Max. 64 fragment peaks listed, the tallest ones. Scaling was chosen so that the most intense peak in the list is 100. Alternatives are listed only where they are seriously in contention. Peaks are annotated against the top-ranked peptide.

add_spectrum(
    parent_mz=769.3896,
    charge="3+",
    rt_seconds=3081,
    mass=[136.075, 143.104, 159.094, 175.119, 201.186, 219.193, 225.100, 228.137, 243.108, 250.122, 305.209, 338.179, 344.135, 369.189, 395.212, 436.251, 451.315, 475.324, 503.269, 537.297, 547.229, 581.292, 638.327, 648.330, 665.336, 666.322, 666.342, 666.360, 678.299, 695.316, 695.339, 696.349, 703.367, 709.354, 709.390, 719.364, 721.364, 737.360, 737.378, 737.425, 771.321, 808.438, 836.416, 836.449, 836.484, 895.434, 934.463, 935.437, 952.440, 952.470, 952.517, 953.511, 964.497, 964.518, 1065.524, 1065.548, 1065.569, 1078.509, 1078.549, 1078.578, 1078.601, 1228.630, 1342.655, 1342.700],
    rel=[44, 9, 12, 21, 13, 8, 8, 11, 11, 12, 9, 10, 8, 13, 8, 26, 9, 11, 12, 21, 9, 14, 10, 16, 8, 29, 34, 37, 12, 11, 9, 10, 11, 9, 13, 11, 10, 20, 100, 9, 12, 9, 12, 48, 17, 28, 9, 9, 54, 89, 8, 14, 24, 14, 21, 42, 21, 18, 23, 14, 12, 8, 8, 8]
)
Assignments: 136.075 Y immonium; 159.094 W immonium; 175.119 y1; 243.108 internal QN; 305.209 intact tag; 338.179 y2; 436.251 b1; 537.297 b2; 581.292 y4; 648.330 b3-H2O; 666.342 b3; 678.299 y5-NH3; 695.316 y5; 719.364 b4-H2O; 737.378 b4; 836.449 b5; 895.434 y7; 934.463 y8-H2O; 935.437 y8-NH3; 952.470 y8; 964.497 b6; 1065.548 y9; 1078.549 b7; 1228.630 y10; 1342.655 y11
Peptide call: (+304.21)-MTEAVQNYIGSLNWGYR
Assignment confidence: 0.99
Molecular formula: C96[13C]7H156N27[15N]O30S
Theoretical neutral mass: 2305.1468 Da
Backbone bonds with an ion: 14 of 16
Neutral mass: 2305.147 Da

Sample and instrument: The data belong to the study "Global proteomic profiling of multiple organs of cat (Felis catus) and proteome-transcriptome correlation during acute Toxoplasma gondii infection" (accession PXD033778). The sample was taken from Felis catus. Sample conditions: time: 7 days post-infection. Proteolysis was carried out with trypsin. For these measurements the instrument was TripleTOF 5600.